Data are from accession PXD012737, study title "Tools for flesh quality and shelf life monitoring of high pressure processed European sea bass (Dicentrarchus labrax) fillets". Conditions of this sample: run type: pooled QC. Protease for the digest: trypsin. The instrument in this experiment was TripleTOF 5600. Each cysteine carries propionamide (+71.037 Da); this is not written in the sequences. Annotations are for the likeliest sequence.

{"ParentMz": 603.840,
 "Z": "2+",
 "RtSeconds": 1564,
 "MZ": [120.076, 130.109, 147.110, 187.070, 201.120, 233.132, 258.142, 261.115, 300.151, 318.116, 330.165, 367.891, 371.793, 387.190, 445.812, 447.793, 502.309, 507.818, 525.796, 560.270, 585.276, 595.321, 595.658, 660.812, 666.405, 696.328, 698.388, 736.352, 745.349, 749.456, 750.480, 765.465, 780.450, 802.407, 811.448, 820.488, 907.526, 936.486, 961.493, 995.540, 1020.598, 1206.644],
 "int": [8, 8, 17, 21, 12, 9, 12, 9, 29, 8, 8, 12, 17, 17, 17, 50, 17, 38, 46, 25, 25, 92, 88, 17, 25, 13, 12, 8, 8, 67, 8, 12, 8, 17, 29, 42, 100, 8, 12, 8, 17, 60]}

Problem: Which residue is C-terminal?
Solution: The residue is lysine (K).

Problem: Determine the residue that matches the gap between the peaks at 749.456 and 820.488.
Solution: With a residue mass of 71.037, alanine (A) matches the gap of 71.032.

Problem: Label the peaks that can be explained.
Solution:
907.526 y9
595.321 precursor-NH3²⁺
749.456 y7
820.488 y8
300.151 b3
187.070 b2
147.110 y1
387.190 b4
1020.598 y10
258.142 internal-ASV
961.493 b10
330.165 internal-ELS
745.349 b8-H2O

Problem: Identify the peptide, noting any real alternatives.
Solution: GELSAFASVVVK (99%)

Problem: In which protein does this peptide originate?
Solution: Myomesin-1 (MYOM1, E6ZJ46), residues 292 to 303; number of other genes with the same peptide: 1.

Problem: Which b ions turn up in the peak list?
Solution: b2, b3, b4 and b10.

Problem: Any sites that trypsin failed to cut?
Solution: No missed sites.